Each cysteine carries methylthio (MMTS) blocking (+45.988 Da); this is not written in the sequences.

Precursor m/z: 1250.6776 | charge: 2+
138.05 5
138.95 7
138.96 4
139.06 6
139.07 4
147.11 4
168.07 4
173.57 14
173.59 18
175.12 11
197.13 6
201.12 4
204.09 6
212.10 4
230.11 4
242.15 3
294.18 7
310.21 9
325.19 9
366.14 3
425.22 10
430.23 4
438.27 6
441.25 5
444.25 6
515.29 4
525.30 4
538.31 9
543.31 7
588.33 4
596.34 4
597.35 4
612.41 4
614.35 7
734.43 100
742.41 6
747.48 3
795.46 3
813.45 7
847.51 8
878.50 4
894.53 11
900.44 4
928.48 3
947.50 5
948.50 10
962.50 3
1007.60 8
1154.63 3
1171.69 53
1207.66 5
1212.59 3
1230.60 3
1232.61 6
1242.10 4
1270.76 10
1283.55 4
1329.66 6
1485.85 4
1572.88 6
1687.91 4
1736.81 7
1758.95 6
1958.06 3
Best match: VTTQLAQADSSQVPNLIPVLMFK
Assignment confidence: 0.99
PTMs: none
Calculated mass: 2499.3407 Da
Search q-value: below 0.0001
Protein: Focadhesin (Focad, A2AKG8)
Residues: 474-496
Order not fixed by the main ion series: V1-T2, T3-Q4, S11-Q12, P14-L16, P18-V19
Assignments:
ion	m/z
y_1	147.11
y_2	294.18
y_3	425.22
y_4	538.31
y_6	734.43
y_7	847.51
y_10	1171.69
y_11	1270.76
y_13	1485.85
y_14	1572.88
y_15	1687.91
y_16	1758.95
y_18	1958.06
b_2	201.12
b_4	430.23
b_5	543.31
b_6	614.35
b_7	742.41
b_8	813.45
b_9	928.48
b_12	1230.60
b_13	1329.66
b_5-H2O	525.30
b_6-H2O	596.34
b_12-H2O	1212.59
internal-VP	197.13
internal-PN	212.10
internal-TQ	230.11
internal-QL	242.15
internal-IPV	310.21
internal-QVP	325.19
internal-PNLI	438.27
internal-PVLM	441.25
internal-TTQL	444.25

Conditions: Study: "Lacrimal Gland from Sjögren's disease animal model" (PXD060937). Species: Mus musculus. The sample was digested using trypsin. Mass spectrometer: Orbitrap Fusion ETD. Fragmentation method: HCD.